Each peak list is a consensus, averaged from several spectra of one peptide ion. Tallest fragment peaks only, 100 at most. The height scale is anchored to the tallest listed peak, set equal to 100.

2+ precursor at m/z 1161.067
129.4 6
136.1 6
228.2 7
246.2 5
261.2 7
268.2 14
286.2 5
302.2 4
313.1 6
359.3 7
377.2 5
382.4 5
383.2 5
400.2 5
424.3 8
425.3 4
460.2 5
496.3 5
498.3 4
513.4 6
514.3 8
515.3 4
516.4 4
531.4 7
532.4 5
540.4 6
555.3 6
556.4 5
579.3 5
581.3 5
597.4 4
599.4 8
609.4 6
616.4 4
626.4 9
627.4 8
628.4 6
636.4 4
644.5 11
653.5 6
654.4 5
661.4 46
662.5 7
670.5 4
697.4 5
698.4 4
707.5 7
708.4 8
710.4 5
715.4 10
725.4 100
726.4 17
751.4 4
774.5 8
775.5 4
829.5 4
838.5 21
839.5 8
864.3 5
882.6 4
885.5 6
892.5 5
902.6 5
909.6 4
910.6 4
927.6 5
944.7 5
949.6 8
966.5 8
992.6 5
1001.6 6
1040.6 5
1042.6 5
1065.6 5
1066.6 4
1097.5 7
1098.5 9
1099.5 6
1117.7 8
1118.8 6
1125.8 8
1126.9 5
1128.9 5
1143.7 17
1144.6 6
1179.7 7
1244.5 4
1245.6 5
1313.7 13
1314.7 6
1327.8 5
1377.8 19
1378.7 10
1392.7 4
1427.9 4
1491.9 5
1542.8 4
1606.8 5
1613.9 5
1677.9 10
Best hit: ATLMNIADNPTNVQLPGM[Oxidation]YNK, probability 0.99
PTMs: oxidation on M18
Chemical formula: C99H161N27O33S2
Monoisotopic mass: 2320.1192 Da
Share of listed intensity explained: 43%
Backbone bonds with an ion: 13 of 20
Assignments: y2 (261.2), y3 (424.3), y6 (725.4), y7 (838.5), y8 (966.5), y9 (1065.6), y10 (1179.7), y12 (1377.8), y13 (1491.9), y14 (1606.8), y15 (1677.9), b3 (286.2), b5 (531.4), b6 (644.5), b7 (715.4), y6-NH3 (708.4), y8-NH3 (949.6), b3-H2O (268.2), b5-H2O (513.4), b5-NH3 (514.3), b6-H2O (626.4), b7-H2O (697.4), b9-NH3 (927.6), a6 (616.4), Imm-Y (136.1), y6 isotope (726.4), y9 isotope (1066.6), y12 isotope (1378.7)

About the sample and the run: The sample was prepared from Zea mays. Fragmentation used: HCD. Fragment tolerance: 0.5 m/z.